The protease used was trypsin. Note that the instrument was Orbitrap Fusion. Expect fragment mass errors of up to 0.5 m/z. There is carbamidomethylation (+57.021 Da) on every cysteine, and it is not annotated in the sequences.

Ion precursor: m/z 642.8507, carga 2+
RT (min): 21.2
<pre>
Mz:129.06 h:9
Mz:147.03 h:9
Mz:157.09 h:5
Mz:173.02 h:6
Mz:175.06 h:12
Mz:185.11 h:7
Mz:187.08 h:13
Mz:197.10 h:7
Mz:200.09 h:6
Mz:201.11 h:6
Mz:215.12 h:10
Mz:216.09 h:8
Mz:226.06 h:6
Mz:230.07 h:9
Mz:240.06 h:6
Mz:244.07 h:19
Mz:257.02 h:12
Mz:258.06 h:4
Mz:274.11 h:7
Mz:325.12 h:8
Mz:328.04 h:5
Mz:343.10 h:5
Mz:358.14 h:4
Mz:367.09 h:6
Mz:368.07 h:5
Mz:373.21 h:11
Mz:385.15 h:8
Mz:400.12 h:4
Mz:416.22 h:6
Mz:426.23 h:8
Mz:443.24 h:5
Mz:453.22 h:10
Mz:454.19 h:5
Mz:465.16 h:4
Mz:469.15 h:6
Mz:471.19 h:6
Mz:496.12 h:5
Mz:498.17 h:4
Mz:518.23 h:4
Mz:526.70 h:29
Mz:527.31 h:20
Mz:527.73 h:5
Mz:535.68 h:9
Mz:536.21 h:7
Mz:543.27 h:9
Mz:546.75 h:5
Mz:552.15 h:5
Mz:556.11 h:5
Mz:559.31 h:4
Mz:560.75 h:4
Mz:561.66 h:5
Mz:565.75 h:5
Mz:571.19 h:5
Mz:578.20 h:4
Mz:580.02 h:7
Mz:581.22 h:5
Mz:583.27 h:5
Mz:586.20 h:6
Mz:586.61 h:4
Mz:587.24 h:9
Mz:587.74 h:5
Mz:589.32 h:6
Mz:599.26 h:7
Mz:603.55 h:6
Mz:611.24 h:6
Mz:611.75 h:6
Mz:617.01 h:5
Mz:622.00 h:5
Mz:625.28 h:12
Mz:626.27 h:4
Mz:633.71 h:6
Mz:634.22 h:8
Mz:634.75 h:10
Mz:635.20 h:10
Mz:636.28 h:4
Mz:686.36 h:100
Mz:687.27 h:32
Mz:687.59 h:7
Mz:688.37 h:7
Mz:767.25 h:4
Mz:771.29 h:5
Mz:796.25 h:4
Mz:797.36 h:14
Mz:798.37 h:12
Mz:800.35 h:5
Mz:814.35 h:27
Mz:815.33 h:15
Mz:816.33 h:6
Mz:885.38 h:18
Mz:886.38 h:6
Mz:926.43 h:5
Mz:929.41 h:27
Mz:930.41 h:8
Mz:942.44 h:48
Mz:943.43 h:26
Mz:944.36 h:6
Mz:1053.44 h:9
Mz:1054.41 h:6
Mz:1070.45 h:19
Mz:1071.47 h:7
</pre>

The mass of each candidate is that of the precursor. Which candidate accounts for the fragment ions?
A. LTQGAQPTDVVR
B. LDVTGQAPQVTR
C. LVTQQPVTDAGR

Option A: LTQGAQPTDVVR. Matching b and y ions: 18 for A, 4 for B and 4 for C.

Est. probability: 99%
Labelled peaks:
| m/z | ion |
|---|---|
| 686.36 | y6+ |
| 942.44 | y9+ |
| 687.27 | y6+ M+1 |
| 526.70 | y10-H2O++ |
| 814.35 | y7+ |
| 943.43 | y9+ M+1 |
| 1070.45 | y10+ |
| 885.38 | y8+ |
| 815.33 | y7+ M+1 |
| 797.36 | b8+ |
| 187.08 | a2+ |
| 175.06 | y1+ |
| 257.02 | y2-NH3+ |
| 373.21 | y3+ |
| 453.22 | b5-H2O+ |
| 215.12 | b2+ |
| 634.75 | precursor-NH3++ |
| 1053.44 | y10-NH3+ |
| 535.68 | y10++ |
| 325.12 | b3-H2O+ |
| 274.11 | y2+ |
| 197.10 | b2-H2O+ |
| 599.26 | b6+ |
| 1071.47 | y10+ M+1 |
| 589.32 | y5+ |
| 1054.41 | y10-NH3+ M+1 |
| 886.38 | y8+ M+1 |
| 343.10 | b3+ |
| 157.09 | y1-H2O+ |
| 400.12 | b4+ |